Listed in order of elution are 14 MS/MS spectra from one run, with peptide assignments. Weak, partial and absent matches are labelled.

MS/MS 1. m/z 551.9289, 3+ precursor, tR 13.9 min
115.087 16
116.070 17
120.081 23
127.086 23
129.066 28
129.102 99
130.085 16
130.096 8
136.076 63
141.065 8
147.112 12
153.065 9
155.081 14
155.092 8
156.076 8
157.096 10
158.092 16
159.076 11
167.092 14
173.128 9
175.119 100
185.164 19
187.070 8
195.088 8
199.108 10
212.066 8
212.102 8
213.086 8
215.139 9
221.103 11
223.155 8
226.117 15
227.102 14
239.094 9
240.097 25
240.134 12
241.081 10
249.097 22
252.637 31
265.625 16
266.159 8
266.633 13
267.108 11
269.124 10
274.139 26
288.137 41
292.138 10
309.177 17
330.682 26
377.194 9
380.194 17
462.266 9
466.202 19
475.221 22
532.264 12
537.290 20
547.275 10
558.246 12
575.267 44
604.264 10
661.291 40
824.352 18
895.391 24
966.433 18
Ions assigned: 136.076 = Y immonium, 158.092 = y1-NH3, 175.119 = y1, 288.137 = b4²⁺, 292.138 = b2-NH3, 380.194 = b6²⁺, 475.221 = y4, 547.275 = a4, 558.246 = b4-NH3, 575.267 = b4, 604.264 = y5, 661.291 = y6, 824.352 = y7, 895.391 = y8, 966.433 = y9
Top candidate: (carb)-HKEHIAAYGEGNER
Reliability: unlikely
Other possibilities: HK(carb)EHIAAYGEGNER [unlikely]

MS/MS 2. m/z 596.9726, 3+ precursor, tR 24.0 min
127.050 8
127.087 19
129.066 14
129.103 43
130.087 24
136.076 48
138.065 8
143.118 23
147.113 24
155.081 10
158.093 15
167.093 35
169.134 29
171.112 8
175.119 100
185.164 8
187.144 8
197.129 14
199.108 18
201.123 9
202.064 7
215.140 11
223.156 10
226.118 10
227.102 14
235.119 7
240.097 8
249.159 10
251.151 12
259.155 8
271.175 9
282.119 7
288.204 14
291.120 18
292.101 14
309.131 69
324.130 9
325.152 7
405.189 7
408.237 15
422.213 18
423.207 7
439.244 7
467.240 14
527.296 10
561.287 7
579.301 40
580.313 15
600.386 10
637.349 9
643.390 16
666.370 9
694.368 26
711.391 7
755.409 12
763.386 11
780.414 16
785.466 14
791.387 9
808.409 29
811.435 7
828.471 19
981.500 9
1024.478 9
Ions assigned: 129.103 = y1-H2O, 130.087 = y1-NH3, 136.076 = Y immonium, 147.113 = y1, 439.244 = a3, 467.240 = b3, 527.296 = y4, 637.349 = b5, 666.370 = a6, 694.368 = b6, 755.409 = y6, 780.414 = a7, 791.387 = b7-NH3, 808.409 = b7, 981.500 = y8
Top candidate: RFYLGGNPEVEH(cam)SVK
Reliability: likely
Other possibilities: -

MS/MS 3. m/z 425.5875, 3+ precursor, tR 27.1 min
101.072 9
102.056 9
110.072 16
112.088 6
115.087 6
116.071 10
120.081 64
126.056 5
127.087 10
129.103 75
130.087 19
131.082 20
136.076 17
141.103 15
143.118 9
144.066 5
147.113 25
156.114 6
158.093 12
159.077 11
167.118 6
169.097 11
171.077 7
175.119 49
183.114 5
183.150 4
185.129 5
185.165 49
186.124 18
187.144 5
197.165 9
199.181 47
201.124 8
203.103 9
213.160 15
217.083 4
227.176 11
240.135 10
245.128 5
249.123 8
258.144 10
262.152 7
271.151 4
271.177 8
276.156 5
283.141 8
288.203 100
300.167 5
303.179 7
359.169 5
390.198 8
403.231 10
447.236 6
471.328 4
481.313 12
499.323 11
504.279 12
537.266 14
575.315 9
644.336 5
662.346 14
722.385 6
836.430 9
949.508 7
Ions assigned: 112.088 = R-NH3 immonium, 158.093 = y1-NH3, 175.119 = y1, 240.135 = int(VGT-H2O), 258.144 = int(VGT), 271.177 = y2-NH3, 288.203 = y2, 403.231 = y3, 471.328 = a5, 481.313 = b5-H2O, 499.323 = b5, 504.279 = y4, 575.315 = y5, 644.336 = y6-H2O, 662.346 = y6
Top candidate: KLVGTLSATDLR as its M+1 isotope
Reliability: likely
Other possibilities: KLVGTISATDLR as its M+1 isotope [unlikely]

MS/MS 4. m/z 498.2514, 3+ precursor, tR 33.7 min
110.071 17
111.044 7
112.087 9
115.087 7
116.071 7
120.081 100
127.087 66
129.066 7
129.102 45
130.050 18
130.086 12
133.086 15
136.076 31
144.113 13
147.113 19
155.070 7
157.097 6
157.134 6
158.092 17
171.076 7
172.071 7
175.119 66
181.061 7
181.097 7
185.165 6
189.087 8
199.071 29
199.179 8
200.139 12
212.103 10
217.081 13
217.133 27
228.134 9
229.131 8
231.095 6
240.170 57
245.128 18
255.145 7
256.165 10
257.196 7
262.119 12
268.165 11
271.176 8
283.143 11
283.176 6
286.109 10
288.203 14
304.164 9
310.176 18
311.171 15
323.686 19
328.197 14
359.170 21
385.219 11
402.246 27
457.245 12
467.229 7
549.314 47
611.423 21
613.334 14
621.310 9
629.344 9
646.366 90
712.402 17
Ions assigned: 112.087 = R-NH3 immonium, 120.081 = F immonium, 144.113 = a1, 158.092 = y1-NH3, 175.119 = y1, 212.103 = b2-NH3, 229.131 = b2, 271.176 = y2-NH3, 288.203 = y2, 311.171 = b3-NH3, 323.686 = y5²⁺, 328.197 = b3, 359.170 = int(PFN), 385.219 = y3-NH3, 402.246 = y3, 549.314 = y4, 629.344 = y5-NH3, 646.366 = y5
Top candidate: (carb)-KGVSSESEPFNLR
Reliability: possible
Other possibilities: K(carb)GVSSESEPFNLR [possible]

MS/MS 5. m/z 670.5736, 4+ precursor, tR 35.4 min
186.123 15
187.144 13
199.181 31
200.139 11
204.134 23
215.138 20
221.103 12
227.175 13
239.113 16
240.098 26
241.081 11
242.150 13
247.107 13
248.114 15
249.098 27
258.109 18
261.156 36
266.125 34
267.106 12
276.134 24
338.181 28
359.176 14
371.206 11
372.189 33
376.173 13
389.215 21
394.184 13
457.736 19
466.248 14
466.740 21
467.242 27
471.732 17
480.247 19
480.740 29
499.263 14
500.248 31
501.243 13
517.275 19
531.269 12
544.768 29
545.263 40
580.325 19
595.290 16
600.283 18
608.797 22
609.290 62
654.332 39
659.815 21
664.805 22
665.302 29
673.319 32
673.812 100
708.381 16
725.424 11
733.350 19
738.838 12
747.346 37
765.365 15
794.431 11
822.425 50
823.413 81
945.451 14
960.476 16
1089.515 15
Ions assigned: 186.123 = y2-H2O, 204.134 = y2, 240.098 = int(EQ-H2O), 242.150 = int(LQ), 258.109 = int(EQ), 261.156 = y3, 266.125 = int(QH), 371.206 = y4-H2O, 372.189 = y4-NH3, 389.215 = y4, 394.184 = int(QHQ), 467.242 = b3, 471.732 = b8-H2O²⁺, 480.740 = b8²⁺, 500.248 = y5-NH3, 517.275 = y5, 545.263 = b9²⁺, 580.325 = b4, 600.283 = b10-H2O²⁺, 609.290 = b10²⁺, 654.332 = y6, 664.805 = b11-H2O²⁺, 665.302 = b11-NH3²⁺, 673.812 = b11²⁺, 708.381 = b6, 738.838 = b12-NH3²⁺, 747.346 = b12²⁺, 765.365 = y7-NH3, 823.413 = b7, 945.451 = y8, 960.476 = b8, 1089.515 = b9
Top candidate: RFYLAGN(deam)HEQEFLQYQHQQGGK
Reliability: probable
Other possibilities: -
Monoisotopic mass: 2678.2626 Da
Backbone bonds with an ion: 15 of 21

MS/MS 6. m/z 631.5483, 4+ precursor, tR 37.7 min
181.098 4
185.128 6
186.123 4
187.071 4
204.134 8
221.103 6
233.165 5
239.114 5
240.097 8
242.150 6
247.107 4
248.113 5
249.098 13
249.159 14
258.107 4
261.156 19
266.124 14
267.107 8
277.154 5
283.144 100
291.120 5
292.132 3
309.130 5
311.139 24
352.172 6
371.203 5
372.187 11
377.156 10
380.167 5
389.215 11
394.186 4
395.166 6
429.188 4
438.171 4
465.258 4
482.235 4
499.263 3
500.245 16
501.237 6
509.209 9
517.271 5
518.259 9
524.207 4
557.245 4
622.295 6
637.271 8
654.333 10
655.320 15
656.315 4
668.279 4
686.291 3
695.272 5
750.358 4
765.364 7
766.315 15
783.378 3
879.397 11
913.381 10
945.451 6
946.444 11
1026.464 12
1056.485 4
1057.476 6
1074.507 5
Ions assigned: 185.128 = int(LA), 186.123 = y2-H2O, 204.134 = y2, 239.114 = int(HE-CO), 240.097 = int(EQ-H2O), 242.150 = int(LQ), 249.098 = int(HE-H2O), 249.159 = int(YL-CO), 258.107 = int(EQ), 261.156 = y3, 266.124 = int(HQ), 267.107 = int(HE), 277.154 = int(YL), 283.144 = a2, 309.130 = int(GNH), 311.139 = b2, 371.203 = y4-H2O, 372.187 = y4-NH3, 377.156 = int(HEQ-H2O), 380.167 = int(AGNH), 389.215 = y4, 394.186 = int(HQQ), 395.166 = int(HEQ), 438.171 = int(GNHE), 500.245 = y5-NH3, 509.209 = int(NHEQ), 517.271 = y5, 518.259 = int(QEFL), 524.207 = int(HEQE), 654.333 = y6, 783.378 = y7, 946.444 = y8, 1057.476 = y9-NH3, 1074.507 = y9
Top candidate: FYLAGNHEQEFLQYQ(deam)HQQGGK
Reliability: possible
Other possibilities: FYLAGNHEQEFLQYQHQ(deam)QGGK [unlikely]

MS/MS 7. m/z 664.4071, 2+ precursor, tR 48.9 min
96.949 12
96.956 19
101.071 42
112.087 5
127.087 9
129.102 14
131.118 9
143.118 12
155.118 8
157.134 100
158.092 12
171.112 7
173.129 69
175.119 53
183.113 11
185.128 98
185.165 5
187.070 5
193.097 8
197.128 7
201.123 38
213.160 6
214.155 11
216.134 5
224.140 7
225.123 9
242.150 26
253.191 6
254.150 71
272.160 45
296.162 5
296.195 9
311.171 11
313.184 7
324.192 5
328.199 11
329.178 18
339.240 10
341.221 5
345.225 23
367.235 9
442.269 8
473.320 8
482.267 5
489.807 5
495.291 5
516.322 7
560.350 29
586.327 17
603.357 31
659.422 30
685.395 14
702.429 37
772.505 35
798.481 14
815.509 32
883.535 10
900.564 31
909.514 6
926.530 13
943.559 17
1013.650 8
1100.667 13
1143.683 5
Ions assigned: 101.071 = Q immonium, 112.087 = R-NH3 immonium, 143.118 = int(GI-CO), 157.134 = a2, 158.092 = y1-NH3, 171.112 = int(GI), 173.129 = int(LS-CO), 175.119 = y1, 183.113 = int(LS-H2O), 185.128 = b2, 185.165 = int(LV-CO), 201.123 = int(LS), 213.160 = int(LV), 214.155 = int(LQ-CO), 242.150 = int(LQ), 254.150 = b3-H2O, 272.160 = b3, 328.199 = y3-NH3, 345.225 = y3, 367.235 = b4-H2O, 442.269 = int(LSLQ), 495.291 = b5-H2O, 516.322 = y4, 586.327 = y5-NH3, 603.357 = y5, 685.395 = y6-NH3, 702.429 = y6, 798.481 = y7-NH3, 815.509 = y7, 943.559 = y8, 1143.683 = y10
Top candidate: ALSLQLVSK(carb)GIR
Reliability: probable
Other possibilities: -
Monoisotopic mass: 1326.7983 Da
Backbone bonds with an ion: 9 of 11

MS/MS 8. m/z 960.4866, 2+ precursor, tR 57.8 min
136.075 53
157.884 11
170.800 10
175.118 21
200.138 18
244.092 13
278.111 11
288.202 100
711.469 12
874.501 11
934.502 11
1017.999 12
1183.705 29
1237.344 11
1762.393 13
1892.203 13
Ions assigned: 136.075 = Y immonium, 175.118 = y1, 244.092 = int(DQ), 278.111 = b2, 288.202 = y2, 874.501 = y8, 1183.705 = y11
Top candidate: YNDQDTPVIAVSLTDIR
Reliability: probable
Other possibilities: -
Monoisotopic mass: 1918.9636 Da
Backbone bonds with an ion: 5 of 16

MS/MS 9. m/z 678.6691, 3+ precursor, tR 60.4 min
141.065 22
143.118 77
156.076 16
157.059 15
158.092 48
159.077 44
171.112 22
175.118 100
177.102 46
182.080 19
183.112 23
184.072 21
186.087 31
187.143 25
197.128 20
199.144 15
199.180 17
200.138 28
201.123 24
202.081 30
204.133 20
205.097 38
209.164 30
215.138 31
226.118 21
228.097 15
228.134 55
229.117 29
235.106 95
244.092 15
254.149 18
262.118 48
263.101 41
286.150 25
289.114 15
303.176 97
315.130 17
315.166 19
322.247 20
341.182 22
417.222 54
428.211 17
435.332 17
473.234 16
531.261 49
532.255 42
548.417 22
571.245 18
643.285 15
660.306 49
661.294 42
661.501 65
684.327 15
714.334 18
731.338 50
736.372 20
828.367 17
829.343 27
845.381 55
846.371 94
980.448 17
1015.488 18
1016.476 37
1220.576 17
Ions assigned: 141.065 = b2-H2O, 158.092 = y1-NH3, 159.077 = b2, 175.118 = y1, 228.097 = b3-H2O, 262.118 = int(GFG), 286.150 = y2-NH3, 289.114 = int(SSN), 303.176 = y2, 315.130 = int(AEN), 315.166 = int(SNL), 417.222 = y3, 473.234 = b5, 531.261 = y4, 571.245 = b6-NH3, 643.285 = y5-NH3, 660.306 = y5, 684.327 = b7-NH3, 731.338 = y6, 828.367 = y7-H2O, 829.343 = y7-NH3, 846.371 = y7, 1016.476 = y9, 1220.576 = y11
Top candidate: ASSNLDLLGFGIN(deam)AENNQR
Reliability: probable
Other possibilities: -
Monoisotopic mass: 2032.9814 Da
Backbone bonds with an ion: 11 of 18

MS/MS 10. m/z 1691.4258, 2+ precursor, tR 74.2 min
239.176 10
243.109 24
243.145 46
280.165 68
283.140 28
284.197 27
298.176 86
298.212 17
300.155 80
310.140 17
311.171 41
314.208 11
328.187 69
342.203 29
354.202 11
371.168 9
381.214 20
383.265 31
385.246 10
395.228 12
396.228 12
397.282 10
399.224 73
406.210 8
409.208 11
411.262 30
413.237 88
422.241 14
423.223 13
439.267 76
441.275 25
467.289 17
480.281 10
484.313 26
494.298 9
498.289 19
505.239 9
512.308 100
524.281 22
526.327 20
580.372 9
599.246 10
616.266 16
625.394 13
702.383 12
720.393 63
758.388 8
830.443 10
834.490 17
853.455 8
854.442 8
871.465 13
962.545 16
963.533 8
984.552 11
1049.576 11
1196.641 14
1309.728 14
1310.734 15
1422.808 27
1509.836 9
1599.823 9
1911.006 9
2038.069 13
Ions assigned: 280.165 = int(PSL-H2O), 283.140 = int(PGQ), 298.176 = int(PSL), 298.212 = int(LAI), 300.155 = int(DLA), 310.140 = y3, 311.171 = int(PVN), 314.208 = int(LLS), 328.187 = b3, 342.203 = int(LDL), 371.168 = int(QNQ), 411.262 = int(PSLL), 413.237 = int(LDLA), 423.223 = y4, 439.267 = int(PVNK), 441.275 = b4, 484.313 = a5, 494.298 = b5-H2O, 498.289 = int(PSLLS), 512.308 = b5, 524.281 = int(PGQLQ), 625.394 = b6, 702.383 = y7-H2O, 720.393 = y7, 830.443 = y8-H2O
Top candidate: VLDLAIPVNKPGQLQSFLLSGTQNQPSLLSGF
Reliability: possible
Other possibilities: -

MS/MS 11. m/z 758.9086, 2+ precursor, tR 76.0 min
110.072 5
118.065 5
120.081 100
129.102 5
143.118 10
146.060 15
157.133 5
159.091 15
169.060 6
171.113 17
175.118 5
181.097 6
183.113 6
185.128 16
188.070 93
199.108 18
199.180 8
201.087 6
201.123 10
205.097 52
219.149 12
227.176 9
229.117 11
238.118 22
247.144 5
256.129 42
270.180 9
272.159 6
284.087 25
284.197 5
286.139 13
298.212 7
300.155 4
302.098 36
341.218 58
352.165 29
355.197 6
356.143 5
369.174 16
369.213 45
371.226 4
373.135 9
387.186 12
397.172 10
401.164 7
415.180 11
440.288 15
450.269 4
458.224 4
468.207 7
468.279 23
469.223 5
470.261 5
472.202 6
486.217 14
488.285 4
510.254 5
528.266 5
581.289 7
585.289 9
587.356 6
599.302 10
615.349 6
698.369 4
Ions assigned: 120.081 = F immonium, 159.091 = W immonium, 169.060 = b2-H2O, 205.097 = y1, 238.118 = int(PTG-H2O), 256.129 = int(PTG), 270.180 = int(GIV), 272.159 = int(TGI), 284.087 = b3-H2O, 284.197 = int(IAV), 286.139 = int(GDI), 298.212 = int(IIA), 302.098 = b3, 352.165 = y2, 355.197 = int(VPTG), 369.213 = int(AVPT), 371.226 = int(TGIV), 387.186 = a4, 397.172 = b4-H2O, 415.180 = b4, 468.279 = int(PTGIV), 510.254 = b5-H2O, 528.266 = b5, 581.289 = b6-H2O, 599.302 = b6, 615.349 = int(PTGIVF), 698.369 = b7
Top candidate: EGDIIAVPTGIVFW
Reliability: confident
Other possibilities: -
Monoisotopic mass: 1515.7973 Da
Backbone bonds with an ion: 7 of 13

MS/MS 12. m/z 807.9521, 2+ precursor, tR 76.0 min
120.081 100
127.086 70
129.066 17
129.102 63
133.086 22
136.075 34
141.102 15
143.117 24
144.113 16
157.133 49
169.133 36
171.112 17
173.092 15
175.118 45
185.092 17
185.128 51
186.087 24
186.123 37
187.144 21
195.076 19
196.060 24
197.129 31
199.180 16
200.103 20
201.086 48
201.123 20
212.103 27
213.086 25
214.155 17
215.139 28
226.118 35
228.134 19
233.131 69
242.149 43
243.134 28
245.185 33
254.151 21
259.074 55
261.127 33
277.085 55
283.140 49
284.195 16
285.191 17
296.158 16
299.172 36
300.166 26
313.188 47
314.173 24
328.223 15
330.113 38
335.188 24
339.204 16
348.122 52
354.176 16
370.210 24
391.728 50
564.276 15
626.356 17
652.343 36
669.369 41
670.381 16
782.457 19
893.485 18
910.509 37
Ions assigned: 144.113 = a1, 212.103 = b2-NH3, 245.185 = y2, 283.140 = b3-NH3, 300.166 = b3, 328.223 = y3-CH4SO, 335.188 = b7²⁺, 354.176 = b4-NH3, 391.728 = b8²⁺, 652.343 = b7-NH3, 669.369 = b7, 782.457 = b8, 893.485 = b9-NH3, 910.509 = b9
Top candidate: K(carb)GAALNAIQIAEM(ox)LL
Reliability: unlikely
Other possibilities: -

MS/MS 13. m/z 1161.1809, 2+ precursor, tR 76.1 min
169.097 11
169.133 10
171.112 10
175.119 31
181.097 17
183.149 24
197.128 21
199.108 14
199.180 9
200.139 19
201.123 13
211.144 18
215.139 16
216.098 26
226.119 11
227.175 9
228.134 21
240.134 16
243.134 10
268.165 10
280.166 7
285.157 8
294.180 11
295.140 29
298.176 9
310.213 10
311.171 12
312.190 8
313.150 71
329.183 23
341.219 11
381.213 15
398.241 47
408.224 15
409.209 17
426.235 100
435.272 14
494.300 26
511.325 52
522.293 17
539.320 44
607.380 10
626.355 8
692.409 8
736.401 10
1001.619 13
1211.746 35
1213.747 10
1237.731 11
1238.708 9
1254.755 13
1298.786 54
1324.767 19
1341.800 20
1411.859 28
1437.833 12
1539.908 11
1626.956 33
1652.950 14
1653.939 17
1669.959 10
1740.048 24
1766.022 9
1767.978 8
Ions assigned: -
Top candidate: not identified

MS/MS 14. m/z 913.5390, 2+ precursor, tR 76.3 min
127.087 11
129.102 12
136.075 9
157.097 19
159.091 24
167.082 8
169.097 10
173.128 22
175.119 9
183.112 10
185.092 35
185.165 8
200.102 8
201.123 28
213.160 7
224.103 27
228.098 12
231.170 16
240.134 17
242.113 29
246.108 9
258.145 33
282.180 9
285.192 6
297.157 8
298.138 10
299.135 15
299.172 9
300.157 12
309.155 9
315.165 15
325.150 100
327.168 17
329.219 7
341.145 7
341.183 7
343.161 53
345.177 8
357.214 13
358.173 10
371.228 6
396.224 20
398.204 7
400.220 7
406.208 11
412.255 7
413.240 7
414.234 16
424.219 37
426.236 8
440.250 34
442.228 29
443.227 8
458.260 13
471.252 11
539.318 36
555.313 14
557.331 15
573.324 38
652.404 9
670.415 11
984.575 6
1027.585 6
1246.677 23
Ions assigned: 213.160 = y2-H2O, 224.103 = int(PSG-H2O), 228.098 = int(SGT-H2O), 231.170 = y2, 240.134 = b3-H2O, 242.113 = int(PSG), 246.108 = int(SGT), 258.145 = b3, 300.157 = int(DAL), 329.219 = a4, 343.161 = int(PSGT), 345.177 = int(SGTV), 357.214 = b4, 358.173 = int(K(carb)DA), 371.228 = y4-H2O, 400.220 = int(IK(carb)D), 413.240 = int(DALI), 440.250 = b5-H2O, 442.228 = int(PSGTV), 458.260 = b5, 539.318 = b6-H2O, 555.313 = y6-H2O, 557.331 = b6, 573.324 = y6, 652.404 = b7-H2O, 670.415 = b7, 1027.585 = b10
Top candidate: SGIVTVIK(carb)DALIPSGTVI
Reliability: unlikely
Other possibilities: SGIVTVIK(carb)DALLPSGTVI [unlikely]

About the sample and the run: enzyme=trypsin. The peptide ions were fragmented by HCD.